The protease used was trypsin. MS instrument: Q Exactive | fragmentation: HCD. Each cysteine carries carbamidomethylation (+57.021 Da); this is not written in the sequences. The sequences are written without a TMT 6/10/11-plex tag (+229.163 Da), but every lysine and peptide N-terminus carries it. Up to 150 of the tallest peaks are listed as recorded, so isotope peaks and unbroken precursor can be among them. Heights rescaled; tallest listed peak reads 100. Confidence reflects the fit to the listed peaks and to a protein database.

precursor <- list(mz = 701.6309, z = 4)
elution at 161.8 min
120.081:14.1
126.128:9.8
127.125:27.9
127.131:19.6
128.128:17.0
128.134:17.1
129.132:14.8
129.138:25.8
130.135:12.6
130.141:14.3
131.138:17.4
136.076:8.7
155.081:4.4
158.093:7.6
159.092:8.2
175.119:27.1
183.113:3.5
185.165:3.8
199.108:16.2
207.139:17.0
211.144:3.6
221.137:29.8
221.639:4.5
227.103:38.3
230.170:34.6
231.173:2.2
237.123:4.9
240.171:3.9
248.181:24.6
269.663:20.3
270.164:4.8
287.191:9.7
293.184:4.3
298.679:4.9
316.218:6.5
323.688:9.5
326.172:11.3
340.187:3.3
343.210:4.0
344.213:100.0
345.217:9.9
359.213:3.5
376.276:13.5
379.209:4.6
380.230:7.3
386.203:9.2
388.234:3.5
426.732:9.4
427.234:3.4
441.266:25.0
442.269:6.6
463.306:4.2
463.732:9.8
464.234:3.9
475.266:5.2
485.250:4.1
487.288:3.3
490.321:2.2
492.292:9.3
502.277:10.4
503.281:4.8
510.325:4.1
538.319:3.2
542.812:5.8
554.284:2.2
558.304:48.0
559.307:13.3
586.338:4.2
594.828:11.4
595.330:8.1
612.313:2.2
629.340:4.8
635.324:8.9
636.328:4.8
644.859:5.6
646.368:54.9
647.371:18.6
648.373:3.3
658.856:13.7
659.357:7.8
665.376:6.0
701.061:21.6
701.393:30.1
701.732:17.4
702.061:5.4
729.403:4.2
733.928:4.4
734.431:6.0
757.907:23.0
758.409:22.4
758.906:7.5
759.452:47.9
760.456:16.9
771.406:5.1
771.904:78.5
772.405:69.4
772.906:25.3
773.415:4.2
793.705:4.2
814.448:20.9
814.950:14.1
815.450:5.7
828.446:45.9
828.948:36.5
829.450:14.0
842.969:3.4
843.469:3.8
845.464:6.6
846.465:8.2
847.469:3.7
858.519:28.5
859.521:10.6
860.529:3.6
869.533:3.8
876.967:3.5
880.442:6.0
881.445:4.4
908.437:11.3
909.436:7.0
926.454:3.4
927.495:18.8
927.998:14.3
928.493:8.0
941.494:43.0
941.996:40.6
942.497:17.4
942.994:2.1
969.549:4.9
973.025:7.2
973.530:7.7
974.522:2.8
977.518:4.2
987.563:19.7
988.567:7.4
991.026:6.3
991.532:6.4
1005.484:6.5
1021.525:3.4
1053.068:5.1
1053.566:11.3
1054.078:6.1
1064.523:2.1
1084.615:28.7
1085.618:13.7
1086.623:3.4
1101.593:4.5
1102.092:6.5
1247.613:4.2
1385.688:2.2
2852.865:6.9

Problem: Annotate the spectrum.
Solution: 175.119 y1 +R, 379.209 y3 +GF, 492.292 y4 +L, 287.191 b1 +G, 344.213 b2 +G, 441.266 b3 +P, 538.319 b4 +P, 846.465 b7 +PPN, 594.828 b9(2+) +WR, 658.856 b10(2+) +Q, 771.904 b12(2+) +PE, 828.446 b13(2+) +L, 876.967 b14(2+) +P, 941.494 b15(2+) +E, 991.026 b16(2+) +V, 158.093 y1-17, 475.266 y4-17, 646.368 y6-64, 759.452 y7-64, 858.519 y8-64, 987.563 y9-64, 1084.615 y10-64, 316.218 a2, 510.325 a4, 326.172 PEV internal, 340.187 PEL internal, 554.284 PNWR internal, 120.081 imm. F, 159.092 imm. W, 230.170 intact tag, 126.128 tag reporter, 127.125 tag reporter, 127.131 tag reporter, 128.128 tag reporter, 128.134 tag reporter, 129.132 tag reporter, 129.138 tag reporter, 130.135 tag reporter, 130.141 tag reporter, 131.138 tag reporter, 231.173 intact tag M+1, 345.217 b2 M+1, 442.269 b3 M+1, 595.330 b9(2+) M+1, 647.371 y6-64 M+1, 648.373 y6-64 M+2, 659.357 b10(2+) M+1, 760.456 y7-64 M+1, 772.405 b12(2+) M+1, 772.906 b12(2+) M+2, 828.948 b13(2+) M+1, 829.450 b13(2+) M+2, 847.469 b7 M+1, 859.521 y8-64 M+1, 860.529 y8-64 M+2, 941.996 b15(2+) M+1, 942.497 b15(2+) M+2, 942.994 b15(2+) M+3, 988.567 y9-64 M+1, 991.532 b16(2+) M+1, 1085.618 y10-64 M+1, 1086.623 y10-64 M+2

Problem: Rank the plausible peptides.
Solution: GGPPPPNWRQPELPEVIAM(ox)LGFR
Estimated confidence: 99%
Alternatives: n/a

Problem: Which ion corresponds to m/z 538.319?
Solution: m/z 538.319 represents b4, namely the first 4 residues (GGPP), charge 1+.